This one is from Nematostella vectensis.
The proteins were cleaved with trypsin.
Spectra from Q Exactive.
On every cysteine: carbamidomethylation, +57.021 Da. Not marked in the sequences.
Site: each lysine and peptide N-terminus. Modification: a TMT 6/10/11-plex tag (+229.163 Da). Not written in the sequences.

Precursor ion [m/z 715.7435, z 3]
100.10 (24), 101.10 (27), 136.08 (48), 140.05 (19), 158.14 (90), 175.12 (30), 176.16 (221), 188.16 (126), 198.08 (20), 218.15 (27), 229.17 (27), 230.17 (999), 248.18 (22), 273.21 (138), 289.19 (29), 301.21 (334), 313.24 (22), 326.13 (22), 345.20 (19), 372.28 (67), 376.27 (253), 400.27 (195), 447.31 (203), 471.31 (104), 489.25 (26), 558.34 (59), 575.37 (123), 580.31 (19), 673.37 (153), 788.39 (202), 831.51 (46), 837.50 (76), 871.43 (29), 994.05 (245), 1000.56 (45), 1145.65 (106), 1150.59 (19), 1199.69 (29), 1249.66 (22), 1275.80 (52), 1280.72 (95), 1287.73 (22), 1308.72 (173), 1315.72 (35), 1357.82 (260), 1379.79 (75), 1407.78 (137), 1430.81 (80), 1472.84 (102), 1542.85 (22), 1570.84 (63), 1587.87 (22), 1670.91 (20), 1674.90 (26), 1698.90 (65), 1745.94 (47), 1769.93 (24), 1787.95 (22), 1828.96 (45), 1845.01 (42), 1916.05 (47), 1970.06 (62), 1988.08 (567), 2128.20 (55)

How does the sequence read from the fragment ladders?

Precursor m/z 715.7435 at 3+ works out to 2144.209 Da neutral mass.

y-ion series, C-terminus onward, starting at 19.018 (water plus a proton):
y1 376.27: +357.25 = K(+229.16)
y2 447.31: +71.04 = A
y3 575.37: +128.06 = Q
y5 837.50: +262.13 = possibly V + Y (order not shown)
y6 1000.56: +163.06 = Y
y7 1357.82: +357.26 = K(+229.16)
y8 1472.84: +115.02 = D
y9 1587.87: +115.03 = D
y10 1674.90: +87.03 = S
y11 1745.94: +71.04 = A
y12 1845.01: +99.07 = V
From the last y ion to the whole peptide (MH+): 300.21 = A with the terminal +229.16

b-ion series, N-terminus onward, starting at 1.007 (a proton):
b1 301.21: +300.20 = A with the terminal +229.16
b2 400.27: +99.06 = V
b3 471.31: +71.04 = A
b4 558.34: +87.03 = S
b5 673.37: +115.03 = D
b6 788.39: +115.02 = D
b7 1145.65: +357.26 = K(+229.16)
b8 1308.72: +163.07 = Y
b9 1407.78: +99.06 = V
b10 1570.84: +163.06 = Y
b11 1698.90: +128.06 = Q
b12 1769.93: +71.03 = A
MH+ less water exceeds the last b ion by 357.28, corresponding to K(+229.16)

The match is AVASDDKYVYQAK (calculated mass 2144.209 Da).

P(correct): 0.99
Assignments:
376.27: y1
447.31: y2
575.37: y3
837.50: y5
1000.56: y6
1357.82: y7
1472.84: y8
1587.87: y9
1674.90: y10
1745.94: y11
1845.01: y12
301.21: b1
400.27: b2
471.31: b3
558.34: b4
673.37: b5
788.39: b6
1145.65: b7
1308.72: b8
1407.78: b9
1570.84: b10
1698.90: b11
1769.93: b12
273.21: a1
372.28: a2
1280.72: a8
1379.79: a9
1542.85: a10
1670.91: a11
136.08: imm. Y
230.17: cleaved tag